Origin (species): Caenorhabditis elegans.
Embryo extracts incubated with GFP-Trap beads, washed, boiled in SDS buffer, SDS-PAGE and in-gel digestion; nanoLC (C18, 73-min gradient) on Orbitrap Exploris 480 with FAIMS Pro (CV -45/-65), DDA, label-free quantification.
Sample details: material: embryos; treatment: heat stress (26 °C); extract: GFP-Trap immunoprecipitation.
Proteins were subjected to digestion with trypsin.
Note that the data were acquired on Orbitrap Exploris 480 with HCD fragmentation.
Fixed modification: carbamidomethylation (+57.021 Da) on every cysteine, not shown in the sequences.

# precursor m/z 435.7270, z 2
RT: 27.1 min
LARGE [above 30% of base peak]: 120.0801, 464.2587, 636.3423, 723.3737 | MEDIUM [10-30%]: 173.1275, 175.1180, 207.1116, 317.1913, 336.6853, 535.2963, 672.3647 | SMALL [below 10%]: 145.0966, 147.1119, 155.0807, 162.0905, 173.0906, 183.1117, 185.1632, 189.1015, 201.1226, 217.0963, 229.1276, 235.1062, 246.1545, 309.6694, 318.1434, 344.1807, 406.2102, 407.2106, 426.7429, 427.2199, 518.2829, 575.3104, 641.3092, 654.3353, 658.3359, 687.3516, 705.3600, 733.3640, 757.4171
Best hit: FSTAFAAR
Chance of being right: 99%
Mods: none | Chemical formula: C40H59N11O11 | Error: -0.1 ppm | Backbone bonds with an ion: 7 of 7 | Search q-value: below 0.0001 | Source protein: Ig-like domain-containing protein (C35E7.5, O61771) | Species: Caenorhabditis elegans | Order not shown by the fragments: none
Identified fragments:
| m/z | ion |
|---|---|
| 120.0801 | F immonium |
| 145.0966 | internal TA-CO |
| 155.0807 | internal TA-H2O |
| 173.0906 | internal TA |
| 175.1180 | y(1) |
| 207.1116 | a(2) |
| 217.0963 | b(2)-H2O |
| 229.1276 | y(2)-NH3 |
| 235.1062 | b(2) |
| 246.1545 | y(2) |
| 309.6694 | y(6)-H2O++ |
| 317.1913 | y(3) |
| 318.1434 | b(3)-H2O |
| 464.2587 | y(4) |
| 535.2963 | y(5) |
| 636.3423 | y(6) |
| 705.3600 | y(7)-H2O |
| 723.3737 | y(7) |